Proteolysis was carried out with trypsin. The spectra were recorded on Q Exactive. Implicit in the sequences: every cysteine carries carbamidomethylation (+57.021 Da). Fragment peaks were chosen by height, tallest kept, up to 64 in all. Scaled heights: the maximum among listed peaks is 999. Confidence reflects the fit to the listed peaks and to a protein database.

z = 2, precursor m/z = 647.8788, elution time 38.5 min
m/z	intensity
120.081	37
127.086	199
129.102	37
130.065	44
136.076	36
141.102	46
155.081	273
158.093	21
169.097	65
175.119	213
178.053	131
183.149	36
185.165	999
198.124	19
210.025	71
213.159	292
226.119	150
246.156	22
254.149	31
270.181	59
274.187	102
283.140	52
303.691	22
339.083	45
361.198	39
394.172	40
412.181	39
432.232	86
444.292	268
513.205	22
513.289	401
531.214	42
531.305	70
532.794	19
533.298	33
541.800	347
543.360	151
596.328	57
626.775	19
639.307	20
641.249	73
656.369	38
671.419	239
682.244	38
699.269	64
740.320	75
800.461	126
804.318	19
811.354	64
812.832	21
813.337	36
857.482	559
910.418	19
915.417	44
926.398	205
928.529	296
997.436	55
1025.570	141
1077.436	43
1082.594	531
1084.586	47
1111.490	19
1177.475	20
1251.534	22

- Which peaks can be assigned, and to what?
  m/z 175.119: y1 +R
m/z 274.187: y2 +V
m/z 444.292: y4 +GI
m/z 543.360: y5 +V
m/z 671.419: y6 +Q
m/z 800.461: y7 +E
m/z 857.482: y8 +G
m/z 1025.570: y10 +PA
m/z 513.289: y10 2+
m/z 1082.594: y11 +G
m/z 541.800: y11 2+
m/z 213.159: b2 +LV
m/z 270.181: b3 +G
m/z 158.093: y1-NH3
m/z 532.794: y11-H2O 2+
m/z 185.165: a2
m/z 127.086: internal GP-CO
m/z 141.102: internal PA-CO
m/z 155.081: internal GP
m/z 169.097: internal PA
m/z 226.119: internal GPA
m/z 254.149: internal VGP
m/z 283.140: internal GPAG

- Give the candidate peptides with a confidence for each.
  LVGPAGEQVGIVR
Posterior probability: 99%

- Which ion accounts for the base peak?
  m/z 185.165 is a2: the first 2 residues (LV), charge 1+, minus CO.

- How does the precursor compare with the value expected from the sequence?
  By calculation the m/z is 647.8775, which means an error of +2.0 ppm.

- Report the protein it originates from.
  Translation initiation factor IF-3 (infC, A0A9R0UBG6), residues 6 to 18.

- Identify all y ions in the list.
  y1, y2, y4, y5, y6, y7, y8, y10 and y11.